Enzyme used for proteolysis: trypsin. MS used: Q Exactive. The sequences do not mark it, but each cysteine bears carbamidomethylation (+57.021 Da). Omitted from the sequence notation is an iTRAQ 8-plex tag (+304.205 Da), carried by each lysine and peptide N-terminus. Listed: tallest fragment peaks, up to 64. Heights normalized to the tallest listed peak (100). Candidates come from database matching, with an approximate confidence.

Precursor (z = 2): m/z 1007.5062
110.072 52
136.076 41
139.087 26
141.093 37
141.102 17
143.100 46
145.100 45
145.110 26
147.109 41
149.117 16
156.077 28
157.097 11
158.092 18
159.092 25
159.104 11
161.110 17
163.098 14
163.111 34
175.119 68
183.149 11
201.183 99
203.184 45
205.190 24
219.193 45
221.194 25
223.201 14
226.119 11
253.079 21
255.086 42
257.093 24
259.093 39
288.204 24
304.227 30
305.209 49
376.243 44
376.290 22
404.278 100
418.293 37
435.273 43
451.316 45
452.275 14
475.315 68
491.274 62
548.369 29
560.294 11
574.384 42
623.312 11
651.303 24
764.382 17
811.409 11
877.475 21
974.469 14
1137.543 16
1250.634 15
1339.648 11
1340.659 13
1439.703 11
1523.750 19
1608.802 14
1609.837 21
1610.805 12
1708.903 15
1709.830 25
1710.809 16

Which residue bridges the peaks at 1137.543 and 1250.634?
Gap 113.091: leucine or isoleucine (L/I), residue mass 113.084.

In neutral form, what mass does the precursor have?
The expression (m/z − 1.00728) × 2 evaluates to 2012.998 Da.

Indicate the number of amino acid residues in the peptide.
A total of 14 residues.

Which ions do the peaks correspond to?
* 136.08 = imm Y
* 158.09 = y1-NH3
* 175.12 = y1
* 376.24 = b1
* 435.27 = y3
* 491.27 = b2
* 623.31 = a3
* 651.30 = b3
* 764.38 = b4
* 811.41 = y7
* 877.48 = b5
* 974.47 = y8
* 1137.54 = y9
* 1250.63 = y10
* 1523.75 = y12

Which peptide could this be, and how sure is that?
1. ADCILYYGFGDIFR [0.99]

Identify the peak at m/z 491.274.
That's b2 at m/z 491.274, in other words the first 2 residues (AD), charge 1+.

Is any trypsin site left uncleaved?
No.

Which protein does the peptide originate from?
ATP-dependent DNA helicase Q1 (RECQL, P46063), residues 412 to 425.

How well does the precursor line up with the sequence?
The computed m/z is 1007.5059; the error is therefore +0.3 ppm.